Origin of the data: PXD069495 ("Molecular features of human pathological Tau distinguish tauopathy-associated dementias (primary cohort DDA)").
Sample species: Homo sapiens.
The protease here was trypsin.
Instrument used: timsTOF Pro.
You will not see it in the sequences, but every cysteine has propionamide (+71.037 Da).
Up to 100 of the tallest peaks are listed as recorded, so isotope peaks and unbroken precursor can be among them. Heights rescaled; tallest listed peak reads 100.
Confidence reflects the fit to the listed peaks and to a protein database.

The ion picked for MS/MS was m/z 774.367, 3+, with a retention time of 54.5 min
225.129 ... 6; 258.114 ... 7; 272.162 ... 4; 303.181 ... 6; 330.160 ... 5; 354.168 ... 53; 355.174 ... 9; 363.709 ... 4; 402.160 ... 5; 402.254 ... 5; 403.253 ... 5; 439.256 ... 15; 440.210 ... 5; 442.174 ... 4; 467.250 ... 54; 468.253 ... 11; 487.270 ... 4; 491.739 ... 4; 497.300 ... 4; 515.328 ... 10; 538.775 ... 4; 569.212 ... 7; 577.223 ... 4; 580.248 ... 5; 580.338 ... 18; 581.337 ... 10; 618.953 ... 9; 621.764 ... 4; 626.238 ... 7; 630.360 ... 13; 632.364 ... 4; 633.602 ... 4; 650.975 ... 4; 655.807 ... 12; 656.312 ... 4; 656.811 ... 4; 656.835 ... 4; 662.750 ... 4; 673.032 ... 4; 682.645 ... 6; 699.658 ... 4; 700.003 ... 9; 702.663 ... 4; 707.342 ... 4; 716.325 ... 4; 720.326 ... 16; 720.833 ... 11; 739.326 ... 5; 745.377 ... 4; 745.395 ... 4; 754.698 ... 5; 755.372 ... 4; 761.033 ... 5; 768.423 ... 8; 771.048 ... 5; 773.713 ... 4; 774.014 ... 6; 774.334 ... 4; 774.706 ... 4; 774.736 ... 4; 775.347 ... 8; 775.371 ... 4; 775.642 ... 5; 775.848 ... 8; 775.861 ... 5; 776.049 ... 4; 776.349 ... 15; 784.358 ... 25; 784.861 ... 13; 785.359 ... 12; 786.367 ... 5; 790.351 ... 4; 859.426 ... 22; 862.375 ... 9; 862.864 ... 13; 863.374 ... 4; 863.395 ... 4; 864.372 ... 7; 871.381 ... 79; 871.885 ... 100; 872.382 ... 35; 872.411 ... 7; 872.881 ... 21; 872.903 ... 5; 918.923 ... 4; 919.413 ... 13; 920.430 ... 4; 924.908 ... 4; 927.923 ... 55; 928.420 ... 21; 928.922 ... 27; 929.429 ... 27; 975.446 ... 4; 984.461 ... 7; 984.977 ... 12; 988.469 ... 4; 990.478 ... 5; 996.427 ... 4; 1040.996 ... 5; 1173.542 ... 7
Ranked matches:
  [Glu->pyro-Glu]-EIELLCQEHGQENDDLVQR 75%
  another sequence or form 25%
Peak annotations: 303.181 is y_2; 515.328 is y_4; 630.360 is y_5; 745.377 is y_6; 859.426 is y_7; 988.469 is y_8; 1173.542 is y_10; 655.807 is y_11^2; 720.326 is y_12^2; 784.358 is y_13^2; 871.381 is y_14^2; 927.923 is y_15^2; 984.461 is y_16^2; 699.658 is y_17^3; 354.168 is b_3; 467.250 is b_4; 580.338 is b_5; 862.375 is y_14-18^2; 862.864 is y_14-17^2; 918.923 is y_15-18^2; 919.413 is y_15-17^2; 975.446 is y_16-18^2; 439.256 is a_4; 569.212 is int CQEH; 355.174 is b_3 isotope; 468.253 is b_4 isotope; 581.337 is b_5 isotope; 656.312 is y_11^2 isotope; 656.811 is y_11^2 2nd isotope; 720.833 is y_12^2 isotope; 784.861 is y_13^2 isotope; 785.359 is y_13^2 2nd isotope; 871.885 is y_14^2 isotope; 872.382 is y_14^2 2nd isotope; 872.881 is y_14^2 3rd isotope; 928.420 is y_15^2 isotope; 928.922 is y_15^2 2nd isotope; 929.429 is y_15^2 3rd isotope